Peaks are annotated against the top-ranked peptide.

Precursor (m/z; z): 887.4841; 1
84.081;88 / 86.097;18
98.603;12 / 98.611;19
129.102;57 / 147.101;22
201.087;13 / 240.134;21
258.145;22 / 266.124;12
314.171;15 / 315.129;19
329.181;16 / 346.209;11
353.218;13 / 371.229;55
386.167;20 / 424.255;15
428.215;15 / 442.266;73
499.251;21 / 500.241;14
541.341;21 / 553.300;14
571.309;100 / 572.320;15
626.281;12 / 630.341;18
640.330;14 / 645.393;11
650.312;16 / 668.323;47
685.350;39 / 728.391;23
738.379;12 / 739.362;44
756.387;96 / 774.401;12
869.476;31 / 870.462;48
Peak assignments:
ion	m/z
y6	630.341
b2	258.145
b3	371.229
b4	442.266
b5	571.309
b6	685.350
b7	756.387
y4-18	428.215
y5-18	499.251
b4-18	424.255
b5-18	553.300
b6-17	668.323
b7-18	738.379
b7-17	739.362
a7	728.391
p-18	869.476
p-17	870.462
internal AE	201.087
internal EIA	314.171
internal AEN	315.129
internal AENA	386.167
immonium K-17	84.081
immonium L/I	86.097
Match: KEIAENAL
Reliability: 0.99
Chemical formula: C38H66N10O14 | Calculated mass: 886.4760 Da | Bond coverage: 6 of 7 | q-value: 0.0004 | Protein: Heterogeneous nuclear ribonucleoprotein H3 (HNRNPH3, P31942) | Residues: 67-74 | Organism: Homo sapiens | Measured neutral mass: 886.477 Da

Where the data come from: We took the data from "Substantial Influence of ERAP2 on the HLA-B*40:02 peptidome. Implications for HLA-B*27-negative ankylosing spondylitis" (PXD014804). Material from Homo sapiens was analysed. The sample: strain: HMy2.C1R transfected with HLA-B*40:02; material: B lymphoblastoid cells; extract: HLA class I-bound peptides (W6/32 immunoaffinity, acid elution). Measurement was carried out with no protease digestion. MS/MS on Q Exactive, fragmentation by HCD.